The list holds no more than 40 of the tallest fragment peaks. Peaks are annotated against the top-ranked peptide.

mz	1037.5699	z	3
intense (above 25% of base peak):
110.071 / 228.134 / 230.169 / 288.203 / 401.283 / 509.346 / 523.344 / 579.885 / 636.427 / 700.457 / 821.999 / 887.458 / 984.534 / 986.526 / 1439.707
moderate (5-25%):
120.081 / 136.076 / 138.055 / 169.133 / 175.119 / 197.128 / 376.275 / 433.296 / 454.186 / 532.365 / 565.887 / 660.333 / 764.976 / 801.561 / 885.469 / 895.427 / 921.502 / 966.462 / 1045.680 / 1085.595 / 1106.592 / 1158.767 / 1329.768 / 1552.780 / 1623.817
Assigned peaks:
376.275 y1 +K(+229.16)
433.296 y2 +G
532.365 y3 +V
1329.768 y10
921.502 b6
120.081 F immonium
136.076 Y immonium
230.169 tag ion
Top hit: (+229.16)-YVWAATAGGVFQSITPVEIDMIVGK(+229.16) - highly likely
Chemical formula: C139[13C]8H230N30[15N]2O39S | Theoretical neutral mass: 3109.6928 Da | Mass error: -1.6 ppm | Share of listed intensity explained: 15% | Bonds covered: 5 of 24 | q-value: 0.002 | Taxon: Mus musculus | Neutral mass: 3109.688 Da | Order not fixed by the main ion series: Y1-T6, A7-T15, P16-I22

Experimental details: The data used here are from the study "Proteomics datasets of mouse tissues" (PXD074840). The biological source of the sample is Mus musculus. The protease used was trypsin. Spectra were acquired by HCD fragmentation; the instrument was Orbitrap Exploris 240.